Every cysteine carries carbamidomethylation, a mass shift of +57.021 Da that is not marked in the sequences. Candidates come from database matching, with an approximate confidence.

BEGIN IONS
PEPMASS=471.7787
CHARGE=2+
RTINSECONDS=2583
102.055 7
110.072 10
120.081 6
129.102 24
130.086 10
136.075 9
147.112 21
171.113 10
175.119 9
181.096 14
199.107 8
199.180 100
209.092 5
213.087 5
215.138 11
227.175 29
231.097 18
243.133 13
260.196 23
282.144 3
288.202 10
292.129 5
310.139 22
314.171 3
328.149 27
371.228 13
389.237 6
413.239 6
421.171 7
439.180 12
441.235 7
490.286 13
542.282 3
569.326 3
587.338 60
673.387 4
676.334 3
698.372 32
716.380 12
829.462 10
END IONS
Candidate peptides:
1) LLEPTELK [near certain]
PTMs: none | Monoisotopic mass: 941.5433 Da | Share of listed intensity explained: 84% | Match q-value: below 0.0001 | Measured neutral mass: 941.543 Da | Order taken from the database: none
Fragment assignments: {"Imm-E": 102.055, "y1-H2O": 129.102, "y1-NH3": 130.086, "y1": 147.112, "int. PT-CO": 171.113, "int. PT-H2O": 181.096, "int. PT": 199.107, "a2": 199.180, "int. TE-H2O": 213.087, "int. LE-CO": 215.138, "b2": 227.175, "int. TE": 231.097, "int. LE": 243.133, "y2": 260.196, "int. EPT-H2O": 310.139, "int. EPT": 328.149, "y3-H2O": 371.228, "y3": 389.237, "int. LEPT": 441.235, "y4": 490.286, "y5-H2O": 569.326, "y5": 587.338, "y6-H2O": 698.372, "y6": 716.380, "y7": 829.462}

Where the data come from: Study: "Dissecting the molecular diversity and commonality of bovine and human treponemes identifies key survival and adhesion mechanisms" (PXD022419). Sample conditions: material: cell pellet. Proteins were proteolysed with trypsin. For these measurements the instrument was Q Exactive.